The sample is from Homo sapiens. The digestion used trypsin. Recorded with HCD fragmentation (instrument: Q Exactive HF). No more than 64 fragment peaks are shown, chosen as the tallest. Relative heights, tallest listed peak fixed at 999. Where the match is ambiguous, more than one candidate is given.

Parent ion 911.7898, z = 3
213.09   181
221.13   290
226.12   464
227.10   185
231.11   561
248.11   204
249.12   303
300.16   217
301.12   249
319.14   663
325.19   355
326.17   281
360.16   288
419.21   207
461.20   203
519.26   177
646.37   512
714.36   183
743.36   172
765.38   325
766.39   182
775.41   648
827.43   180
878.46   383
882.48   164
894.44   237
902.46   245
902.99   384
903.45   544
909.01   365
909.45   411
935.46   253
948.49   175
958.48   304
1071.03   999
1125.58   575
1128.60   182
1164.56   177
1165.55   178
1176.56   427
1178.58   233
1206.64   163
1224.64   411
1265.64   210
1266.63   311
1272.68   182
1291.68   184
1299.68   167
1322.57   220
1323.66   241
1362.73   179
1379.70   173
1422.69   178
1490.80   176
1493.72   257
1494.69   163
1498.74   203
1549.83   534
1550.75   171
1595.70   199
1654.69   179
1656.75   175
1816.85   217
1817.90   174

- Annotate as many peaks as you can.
  a2 221.13; b2-H2O 231.11; b2 249.12; y2 319.14; internal-PQV 325.19; b3-H2O 360.16; b4-H2O 461.20; y4 519.26; y14 2+ 827.43; y8 935.46; b16 2+ 948.49; y16 2+ 958.48; y18 2+ 1071.03; y20 2+ 1178.58; y11 1291.68; y12 1362.73; y13 1490.80

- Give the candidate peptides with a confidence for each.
  FTETNPQVYYQASLRPYGVTVYH (99%)